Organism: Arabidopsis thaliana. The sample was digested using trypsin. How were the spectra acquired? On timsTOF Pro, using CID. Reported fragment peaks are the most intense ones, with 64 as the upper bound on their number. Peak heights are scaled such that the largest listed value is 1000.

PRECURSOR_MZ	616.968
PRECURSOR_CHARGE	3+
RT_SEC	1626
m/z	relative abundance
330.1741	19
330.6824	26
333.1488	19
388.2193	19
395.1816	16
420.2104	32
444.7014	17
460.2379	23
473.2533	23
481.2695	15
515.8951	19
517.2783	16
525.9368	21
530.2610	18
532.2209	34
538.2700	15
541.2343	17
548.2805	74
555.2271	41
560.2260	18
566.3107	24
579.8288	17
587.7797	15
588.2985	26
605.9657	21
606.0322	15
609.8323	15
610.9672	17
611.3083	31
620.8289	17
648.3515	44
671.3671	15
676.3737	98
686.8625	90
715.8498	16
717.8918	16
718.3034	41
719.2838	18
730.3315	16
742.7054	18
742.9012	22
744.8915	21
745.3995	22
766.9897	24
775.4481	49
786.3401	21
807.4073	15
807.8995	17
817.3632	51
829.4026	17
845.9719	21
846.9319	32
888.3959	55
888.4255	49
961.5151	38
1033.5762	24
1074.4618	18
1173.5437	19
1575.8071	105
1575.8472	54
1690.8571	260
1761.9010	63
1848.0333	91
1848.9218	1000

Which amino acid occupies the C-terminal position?
K, that is, lysine.

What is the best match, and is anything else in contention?
SADSGHYVAWVKQESGK [0.99]

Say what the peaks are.
y15+ at 1690.8571, y14+ at 1575.8071, y6+ at 676.3737, y5+ at 548.2805, y16+ at 1761.9010, b9+ at 888.3959, b8+ at 817.3632, y7+ at 775.4481, b6+ at 555.2271, y8+ at 961.5151, y4+ at 420.2104, precursor-NH3+++ at 611.3083, y10++ at 566.3107, y13++ 13C at 745.3995, y14+++ at 525.9368, y13++ at 744.8915, y6-NH3++ at 330.1741, b11+ at 1173.5437, y7++ at 388.2193, y5-H2O+ at 530.2610, b10+ at 1074.4618, b9++ at 444.7014, precursor-H2O+++ at 610.9672, y8++ at 481.2695